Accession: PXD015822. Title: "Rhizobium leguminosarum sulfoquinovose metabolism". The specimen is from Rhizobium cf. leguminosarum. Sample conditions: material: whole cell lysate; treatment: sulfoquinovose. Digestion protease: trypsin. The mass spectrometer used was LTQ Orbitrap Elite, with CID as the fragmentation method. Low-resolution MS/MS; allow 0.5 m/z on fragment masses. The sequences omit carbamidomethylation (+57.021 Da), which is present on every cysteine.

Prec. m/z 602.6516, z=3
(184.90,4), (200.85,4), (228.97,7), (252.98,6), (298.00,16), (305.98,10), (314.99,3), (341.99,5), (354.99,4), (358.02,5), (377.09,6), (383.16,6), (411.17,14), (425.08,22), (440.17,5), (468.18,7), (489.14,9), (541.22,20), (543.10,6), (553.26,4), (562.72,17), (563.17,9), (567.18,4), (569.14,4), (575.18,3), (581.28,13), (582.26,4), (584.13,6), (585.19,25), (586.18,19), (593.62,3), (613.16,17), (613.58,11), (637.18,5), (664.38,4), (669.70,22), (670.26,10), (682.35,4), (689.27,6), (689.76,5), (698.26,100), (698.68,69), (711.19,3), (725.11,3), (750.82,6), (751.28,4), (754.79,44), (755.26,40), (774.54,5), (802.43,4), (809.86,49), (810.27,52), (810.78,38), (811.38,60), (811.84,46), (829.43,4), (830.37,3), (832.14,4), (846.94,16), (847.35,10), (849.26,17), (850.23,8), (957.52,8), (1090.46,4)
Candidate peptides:
1. IAILGLTFKPN(+0.98)TDDMR, 90%
Modifications: deamidation on N11 | Calculated monoisotopic mass: 1804.9393 Da | Precursor error: -3.5 ppm | Intensity explained: 52% | Backbone bonds with an ion: 11 of 15 | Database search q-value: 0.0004 | Residues the ladder does not order: P10-N11, T12-D14, M15-R16
Ion assignments: 305.98 = y2+, 637.18 = y5+, 849.26 = y7+, 425.08 = y7++, 489.14 = y8++, 562.72 = y9++, 613.16 = y10++, 669.70 = y11++, 698.26 = y12++, 754.79 = y13++, 811.38 = y14++, 541.22 = y14+++, 846.94 = y15++, 184.90 = b2+, 298.00 = b3+, 411.17 = b4+, 468.18 = b5+, 581.28 = b6+, 682.35 = b7+, 829.43 = b8+, 957.52 = b9+, 585.19 = b11++, 750.82 = b14++, 689.27 = y12-H2O++, 664.38 = b7-H2O+, 383.16 = a4+, 440.17 = a5+, 553.26 = a6+, 582.26 = b6+ isotope, 850.23 = y7+ isotope